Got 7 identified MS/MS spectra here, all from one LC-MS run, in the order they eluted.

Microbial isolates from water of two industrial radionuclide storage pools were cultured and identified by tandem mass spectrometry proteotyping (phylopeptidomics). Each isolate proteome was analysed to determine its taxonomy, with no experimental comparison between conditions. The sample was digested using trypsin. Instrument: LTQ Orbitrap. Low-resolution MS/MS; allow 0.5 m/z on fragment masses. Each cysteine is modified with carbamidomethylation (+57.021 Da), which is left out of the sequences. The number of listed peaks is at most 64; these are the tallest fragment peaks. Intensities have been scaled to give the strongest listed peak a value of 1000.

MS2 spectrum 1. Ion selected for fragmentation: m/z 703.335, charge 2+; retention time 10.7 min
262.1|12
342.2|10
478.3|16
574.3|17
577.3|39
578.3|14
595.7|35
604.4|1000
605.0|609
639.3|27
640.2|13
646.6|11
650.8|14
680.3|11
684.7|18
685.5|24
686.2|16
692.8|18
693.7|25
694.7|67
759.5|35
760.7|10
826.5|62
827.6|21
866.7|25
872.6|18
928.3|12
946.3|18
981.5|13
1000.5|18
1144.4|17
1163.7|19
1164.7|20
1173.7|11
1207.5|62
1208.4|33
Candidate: VVPEDM[Oxidation]LQTDSR
ID confidence: fairly confident
Other contenders: -
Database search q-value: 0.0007
Measured neutral mass: 1404.655 Da
Labelled peaks:
y10+: 1207.5
y10++: 604.4
y10+ iso1: 1208.4

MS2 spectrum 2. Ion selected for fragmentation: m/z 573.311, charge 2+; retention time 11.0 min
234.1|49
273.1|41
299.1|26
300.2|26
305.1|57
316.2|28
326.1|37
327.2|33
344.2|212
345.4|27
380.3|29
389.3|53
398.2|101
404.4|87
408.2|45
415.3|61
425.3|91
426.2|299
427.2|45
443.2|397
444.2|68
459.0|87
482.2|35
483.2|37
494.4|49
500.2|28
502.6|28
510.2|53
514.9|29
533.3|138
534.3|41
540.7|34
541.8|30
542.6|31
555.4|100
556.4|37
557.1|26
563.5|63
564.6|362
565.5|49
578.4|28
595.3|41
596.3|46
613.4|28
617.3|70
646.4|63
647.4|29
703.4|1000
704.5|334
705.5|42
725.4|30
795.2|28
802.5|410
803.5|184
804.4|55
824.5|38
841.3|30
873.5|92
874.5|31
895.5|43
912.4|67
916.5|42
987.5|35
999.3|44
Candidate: TGNAVGLEVASK
ID confidence: confident
Other contenders: -
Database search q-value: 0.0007
Measured neutral mass: 1144.607 Da
Labelled peaks:
y2+: 234.1
y3+: 305.1
y4+: 404.4
y5+: 533.3
y6+: 646.4
y7+: 703.4
y8+: 802.5
y9+: 873.5
y10+: 987.5
b3+: 273.1
b4+: 344.2
b5+: 443.2
b6+: 500.2
b7+: 613.4
b10+: 912.4
b4-H2O+: 326.1
b5-H2O+: 425.3
b5-NH3+: 426.2
b6-H2O+: 482.2
b6-NH3+: 483.2
b7-H2O+: 595.3
b7-NH3+: 596.3
b8-NH3+: 725.4
b9-NH3+: 824.5
b10-NH3+: 895.5
a4+: 316.2
parent-H2O++: 564.6
b5-NH3+ iso1: 427.2
b5+ iso1: 444.2
y5+ iso1: 534.3
y6+ iso1: 647.4
y7+ iso1: 704.5
y8+ iso1: 803.5
y9+ iso1: 874.5

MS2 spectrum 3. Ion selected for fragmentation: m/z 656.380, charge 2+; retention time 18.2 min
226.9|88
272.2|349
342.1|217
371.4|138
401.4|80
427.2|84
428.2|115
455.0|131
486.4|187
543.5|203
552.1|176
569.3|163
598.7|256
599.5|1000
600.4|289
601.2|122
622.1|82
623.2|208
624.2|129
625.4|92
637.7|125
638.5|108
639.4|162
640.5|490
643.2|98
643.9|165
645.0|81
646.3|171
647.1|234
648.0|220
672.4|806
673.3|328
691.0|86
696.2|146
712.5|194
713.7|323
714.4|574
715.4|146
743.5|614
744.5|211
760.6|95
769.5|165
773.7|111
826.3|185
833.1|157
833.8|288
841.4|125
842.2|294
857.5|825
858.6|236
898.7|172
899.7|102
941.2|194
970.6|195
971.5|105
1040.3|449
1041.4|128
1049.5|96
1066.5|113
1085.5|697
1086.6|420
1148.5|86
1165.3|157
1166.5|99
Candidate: LIDLNAPTEVVK
ID confidence: confident
Other contenders: -
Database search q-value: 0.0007
Measured neutral mass: 1310.745 Da
Labelled peaks:
y6+: 672.4
y7+: 743.5
y8+: 857.5
y9+: 970.6
y10+: 1085.5
y10++: 543.5
b3+: 342.1
b5+: 569.3
b6+: 640.5
b10+: 1066.5
b10-NH3+: 1049.5
a4+: 427.2
y6+ iso1: 673.3
y7+ iso1: 744.5
y8+ iso1: 858.6
y9+ iso1: 971.5
y10+ iso1: 1086.6

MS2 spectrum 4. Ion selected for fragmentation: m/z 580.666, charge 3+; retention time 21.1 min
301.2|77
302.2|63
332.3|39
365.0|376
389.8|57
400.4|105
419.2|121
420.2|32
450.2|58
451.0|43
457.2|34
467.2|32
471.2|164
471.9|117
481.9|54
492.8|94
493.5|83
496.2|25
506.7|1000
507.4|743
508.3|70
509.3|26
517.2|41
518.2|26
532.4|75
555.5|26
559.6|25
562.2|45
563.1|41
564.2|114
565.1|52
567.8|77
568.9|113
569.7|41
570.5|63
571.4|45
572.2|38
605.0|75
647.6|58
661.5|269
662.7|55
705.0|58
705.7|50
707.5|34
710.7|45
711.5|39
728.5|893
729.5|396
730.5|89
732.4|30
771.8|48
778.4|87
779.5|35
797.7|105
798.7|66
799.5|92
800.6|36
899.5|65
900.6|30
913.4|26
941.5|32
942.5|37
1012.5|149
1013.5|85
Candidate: IHFPLVAYAPVISANK
ID confidence: confident
Other contenders: -
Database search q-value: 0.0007
Measured neutral mass: 1738.976 Da
Labelled peaks:
y3+: 332.3
y4+: 419.2
y5+: 532.4
y7+: 728.5
y7++: 365.0
y8+: 799.5
y8++: 400.4
y9++: 481.9
b6+: 707.5
b7+: 778.4
b8+: 941.5
b8++: 471.2
b9+: 1012.5
b9++: 506.7
b10++: 555.5
b11++: 605.0
b12++: 661.5
b13++: 705.0
b15++: 797.7
y4+ iso1: 420.2
y7+ iso1: 729.5
b7+ iso1: 779.5
y8+ iso1: 800.6
b9+ iso1: 1013.5

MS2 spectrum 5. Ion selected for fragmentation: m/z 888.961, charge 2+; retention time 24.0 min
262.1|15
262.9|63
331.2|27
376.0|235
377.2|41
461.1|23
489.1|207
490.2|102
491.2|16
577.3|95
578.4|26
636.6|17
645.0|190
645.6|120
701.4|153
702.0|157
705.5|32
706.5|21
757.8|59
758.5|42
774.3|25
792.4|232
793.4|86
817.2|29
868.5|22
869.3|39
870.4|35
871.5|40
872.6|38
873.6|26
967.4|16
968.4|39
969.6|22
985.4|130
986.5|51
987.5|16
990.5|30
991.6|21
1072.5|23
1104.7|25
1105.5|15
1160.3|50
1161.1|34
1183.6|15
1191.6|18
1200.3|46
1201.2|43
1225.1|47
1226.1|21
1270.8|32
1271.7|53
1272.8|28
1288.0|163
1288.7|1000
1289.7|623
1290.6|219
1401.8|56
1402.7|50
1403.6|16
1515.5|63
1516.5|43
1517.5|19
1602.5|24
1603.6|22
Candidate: DFLLPSNVVSQSDLSR
ID confidence: confident
Other contenders: -
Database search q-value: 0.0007
Measured neutral mass: 1775.907 Da
Labelled peaks:
y2+: 262.1
y5+: 577.3
y6+: 705.5
y7+: 792.4
y9+: 990.5
y10+: 1104.7
y12+: 1288.7
y12++: 645.0
y13+: 1401.8
y13++: 701.4
y14++: 757.8
b2+: 262.9
b3+: 376.0
b4+: 489.1
b9+: 985.4
b10+: 1072.5
y7-H2O+: 774.3
b8-H2O+: 868.5
b8-NH3+: 869.3
b9-H2O+: 967.4
b9-NH3+: 968.4
b11-NH3+: 1183.6
a4+: 461.1
b3+ iso1: 377.2
y5+ iso1: 578.4
y7+ iso1: 793.4
b9-NH3+ iso1: 969.6
b9+ iso1: 986.5
y9+ iso1: 991.6
y10+ iso1: 1105.5
y12+ iso1: 1289.7

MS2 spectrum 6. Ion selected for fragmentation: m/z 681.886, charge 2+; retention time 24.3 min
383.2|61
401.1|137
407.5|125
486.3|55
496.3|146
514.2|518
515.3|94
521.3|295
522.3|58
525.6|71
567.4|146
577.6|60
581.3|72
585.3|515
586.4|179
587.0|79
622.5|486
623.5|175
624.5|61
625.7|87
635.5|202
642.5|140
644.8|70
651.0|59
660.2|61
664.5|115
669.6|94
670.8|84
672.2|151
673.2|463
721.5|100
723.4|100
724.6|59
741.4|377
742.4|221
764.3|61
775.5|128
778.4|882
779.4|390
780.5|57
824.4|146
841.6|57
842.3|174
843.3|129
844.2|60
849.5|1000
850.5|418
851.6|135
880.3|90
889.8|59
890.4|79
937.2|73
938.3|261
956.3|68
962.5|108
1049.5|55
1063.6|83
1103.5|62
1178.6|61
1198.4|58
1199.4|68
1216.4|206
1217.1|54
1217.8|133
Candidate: ALDTLAGVTNFLK
ID confidence: confident
Other contenders: -
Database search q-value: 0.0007
Measured neutral mass: 1361.757 Da
Labelled peaks:
y4+: 521.3
y5+: 622.5
y6+: 721.5
y7+: 778.4
y8+: 849.5
y9+: 962.5
y10+: 1063.6
y11+: 1178.6
b4+: 401.1
b5+: 514.2
b6+: 585.3
b8+: 741.4
b9+: 842.3
b11+: 1103.5
b4-H2O+: 383.2
b5-H2O+: 496.3
b8-H2O+: 723.4
b9-H2O+: 824.4
a5+: 486.3
parent-H2O++: 673.2
b5+ iso1: 515.3
y4+ iso1: 522.3
b6+ iso1: 586.4
y5+ iso1: 623.5
b8-H2O+ iso1: 724.6
b8+ iso1: 742.4
y7+ iso1: 779.4
y8+ iso1: 850.5

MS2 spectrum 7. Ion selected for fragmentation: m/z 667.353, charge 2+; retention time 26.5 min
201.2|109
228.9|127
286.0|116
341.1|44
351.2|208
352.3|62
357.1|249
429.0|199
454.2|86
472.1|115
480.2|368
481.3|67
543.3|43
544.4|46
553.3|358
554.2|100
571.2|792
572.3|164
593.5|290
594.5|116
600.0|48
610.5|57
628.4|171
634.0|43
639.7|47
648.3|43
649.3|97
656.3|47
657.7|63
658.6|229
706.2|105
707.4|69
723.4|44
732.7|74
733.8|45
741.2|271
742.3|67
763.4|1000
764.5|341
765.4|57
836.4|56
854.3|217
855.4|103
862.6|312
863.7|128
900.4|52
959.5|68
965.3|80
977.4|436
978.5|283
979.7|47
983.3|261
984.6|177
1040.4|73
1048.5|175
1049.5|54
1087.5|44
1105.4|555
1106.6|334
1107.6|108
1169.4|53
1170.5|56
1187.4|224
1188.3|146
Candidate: DLGADVGLLEGFK
ID confidence: confident
Other contenders: -
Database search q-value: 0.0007
Measured neutral mass: 1332.691 Da
Labelled peaks:
y3+: 351.2
y4+: 480.2
y6+: 706.2
y7+: 763.4
y8+: 862.6
y9+: 977.4
y10+: 1048.5
y11+: 1105.4
y11++: 553.3
b2+: 228.9
b3+: 286.0
b4+: 357.1
b5+: 472.1
b6+: 571.2
b7+: 628.4
b8+: 741.2
b9+: 854.3
b10+: 983.3
b11+: 1040.4
b12+: 1187.4
y9-H2O+: 959.5
y11-H2O+: 1087.5
b5-H2O+: 454.2
b8-H2O+: 723.4
b9-H2O+: 836.4
b10-H2O+: 965.3
b12-H2O+: 1169.4
a2+: 201.2
y3+ iso1: 352.3
y4+ iso1: 481.3
b6+ iso1: 572.3
b8+ iso1: 742.3
y7+ iso1: 764.5
b9+ iso1: 855.4
y8+ iso1: 863.7
y9+ iso1: 978.5
y10+ iso1: 1049.5
y11+ iso1: 1106.6
b12+ iso1: 1188.3